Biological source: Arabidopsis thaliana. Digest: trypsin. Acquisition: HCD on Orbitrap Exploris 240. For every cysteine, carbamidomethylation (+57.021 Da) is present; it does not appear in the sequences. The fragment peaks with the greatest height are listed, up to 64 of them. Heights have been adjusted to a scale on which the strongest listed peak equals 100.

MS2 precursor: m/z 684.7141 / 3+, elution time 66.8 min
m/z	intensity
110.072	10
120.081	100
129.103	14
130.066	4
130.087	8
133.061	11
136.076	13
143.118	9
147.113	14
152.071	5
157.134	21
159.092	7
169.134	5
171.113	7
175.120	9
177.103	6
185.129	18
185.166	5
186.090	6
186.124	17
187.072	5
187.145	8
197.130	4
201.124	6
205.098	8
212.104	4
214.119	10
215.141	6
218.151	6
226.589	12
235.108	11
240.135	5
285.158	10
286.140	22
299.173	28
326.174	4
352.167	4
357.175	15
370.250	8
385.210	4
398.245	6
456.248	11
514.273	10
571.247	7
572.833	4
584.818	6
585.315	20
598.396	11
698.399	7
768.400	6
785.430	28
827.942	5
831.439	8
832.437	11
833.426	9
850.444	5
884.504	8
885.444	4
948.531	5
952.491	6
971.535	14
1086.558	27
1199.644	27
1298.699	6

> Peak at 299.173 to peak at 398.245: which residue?
The residue matching the gap of 99.072 is valine (V), residue mass 99.068.

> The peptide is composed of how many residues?
20 amino acid residues.

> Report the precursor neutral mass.
M = (m/z − 1.00728) × 3 = 2051.120 Da.

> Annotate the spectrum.
175.120 y1
514.273 y4
585.315 y5
698.399 y6
785.430 y7
884.504 y8
971.535 y9
1086.558 y10
1199.644 y11
1298.699 y12
827.942 y16++
185.129 b2
299.173 b3
398.245 b4
768.400 y7-NH3
157.134 a2
285.158 ANV internal
286.140 AVD internal
357.175 AVDA internal
385.210 VAVD internal
110.072 immonium H

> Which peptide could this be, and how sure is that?
1. LANVAVDAVIDSVSIATTHR (almost certain)

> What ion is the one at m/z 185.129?
m/z 185.129: b2, the first 2 residues (LA), charge 1+.